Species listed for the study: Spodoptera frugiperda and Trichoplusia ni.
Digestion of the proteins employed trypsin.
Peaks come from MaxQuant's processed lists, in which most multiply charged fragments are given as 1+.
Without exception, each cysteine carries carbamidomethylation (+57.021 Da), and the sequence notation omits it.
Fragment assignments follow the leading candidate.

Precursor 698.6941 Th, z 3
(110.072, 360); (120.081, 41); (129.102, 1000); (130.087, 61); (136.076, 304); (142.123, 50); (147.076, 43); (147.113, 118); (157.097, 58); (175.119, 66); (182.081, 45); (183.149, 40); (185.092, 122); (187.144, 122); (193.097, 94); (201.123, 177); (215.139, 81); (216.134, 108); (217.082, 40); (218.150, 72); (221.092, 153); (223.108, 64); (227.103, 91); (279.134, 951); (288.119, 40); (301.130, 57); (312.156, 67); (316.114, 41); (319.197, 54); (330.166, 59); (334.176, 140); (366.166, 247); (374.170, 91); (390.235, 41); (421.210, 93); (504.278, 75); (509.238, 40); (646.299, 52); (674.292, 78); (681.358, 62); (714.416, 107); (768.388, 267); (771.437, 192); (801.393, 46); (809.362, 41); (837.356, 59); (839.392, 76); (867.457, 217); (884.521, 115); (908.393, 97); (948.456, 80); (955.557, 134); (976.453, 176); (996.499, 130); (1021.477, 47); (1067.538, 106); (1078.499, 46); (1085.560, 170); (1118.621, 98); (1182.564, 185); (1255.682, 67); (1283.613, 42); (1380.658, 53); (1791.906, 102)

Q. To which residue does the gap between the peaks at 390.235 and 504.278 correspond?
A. Subtraction gives 114.043, which matches the residue mass of asparagine (N) (114.043).

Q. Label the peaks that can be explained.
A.
147.11,y_1
218.15,y_2
319.20,y_3
390.24,y_4
504.28,y_5
714.42,y_7
771.44,y_8
884.52,y_9
955.56,y_10
1118.62,y_11
1255.68,y_12
1791.91,y_16
839.39,b_7
976.45,b_8
1380.66,b_12
129.10,y_1-H2O
130.09,y_1-NH3
201.12,y_2-NH3
147.08,a_2
948.46,a_8
374.17,int PEF
674.29,int PEFYH
837.36,int PEFYHY
110.07,imm H
120.08,imm F
136.08,imm Y

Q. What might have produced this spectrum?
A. {"SSKPEFYHYALGPINATAK": "99%"}

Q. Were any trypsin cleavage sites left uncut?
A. None were missed.

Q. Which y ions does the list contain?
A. y1, y2, y3, y4, y5, y7, y8, y9, y10, y11, y12 and y16.

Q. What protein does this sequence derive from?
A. Intermembrane lipid transfer protein Vps13 (LOC118268319, A0A9R0EA62, Spodoptera frugiperda), residues 241 to 259.

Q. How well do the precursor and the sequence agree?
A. The theoretical m/z is 698.6933, which gives an error of +1.1 ppm.